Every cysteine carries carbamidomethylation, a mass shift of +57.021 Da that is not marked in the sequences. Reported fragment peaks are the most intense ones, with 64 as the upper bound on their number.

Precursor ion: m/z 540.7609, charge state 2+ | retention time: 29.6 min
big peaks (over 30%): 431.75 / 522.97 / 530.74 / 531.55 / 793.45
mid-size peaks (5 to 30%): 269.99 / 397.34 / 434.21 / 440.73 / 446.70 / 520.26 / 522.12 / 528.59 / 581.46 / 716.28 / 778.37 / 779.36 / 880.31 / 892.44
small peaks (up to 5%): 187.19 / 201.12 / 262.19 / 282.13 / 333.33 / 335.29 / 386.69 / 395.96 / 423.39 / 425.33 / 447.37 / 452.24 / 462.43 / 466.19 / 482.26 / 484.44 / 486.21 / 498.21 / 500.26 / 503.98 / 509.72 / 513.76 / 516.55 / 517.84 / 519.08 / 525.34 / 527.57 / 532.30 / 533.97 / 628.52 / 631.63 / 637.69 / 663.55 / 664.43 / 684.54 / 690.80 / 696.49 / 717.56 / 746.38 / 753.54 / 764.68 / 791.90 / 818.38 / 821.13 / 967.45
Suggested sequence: ISSPDFVCR
Confidence: 99%
Runners-up: nothing close
Chemical formula: C46H73N13O15S
Precursor mass error: +0.2 ppm
Intensity explained: 49%
Cleavages seen: 7 of 8
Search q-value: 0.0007
Specificity: one end was not made by the enzyme
Order not fixed by the main ion series: C8-R9
Marked peaks: 201.12 b2, 335.29 y2, 431.75 y7-H2O²⁺, 434.21 y3, 440.73 y7²⁺, 482.26 b5-H2O, 500.26 b5, 531.55 precursor-H2O²⁺, 581.46 y4, 696.49 y5, 746.38 b7, 793.45 y6, 880.31 y7, 967.45 y8

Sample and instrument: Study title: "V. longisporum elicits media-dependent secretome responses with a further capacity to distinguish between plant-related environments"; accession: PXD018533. The sample was prepared from Verticillium longisporum. Experimental condition: strain: Vl43; material: culture supernatant (exoproteome); medium: simulated xylem medium; time: 4 days in test medium after 4 days pre-culture. Protease used: trypsin. Fragmentation: CID; instrument: LTQ Orbitrap Velos. The fragment scans are low resolution (about ±0.5 m/z).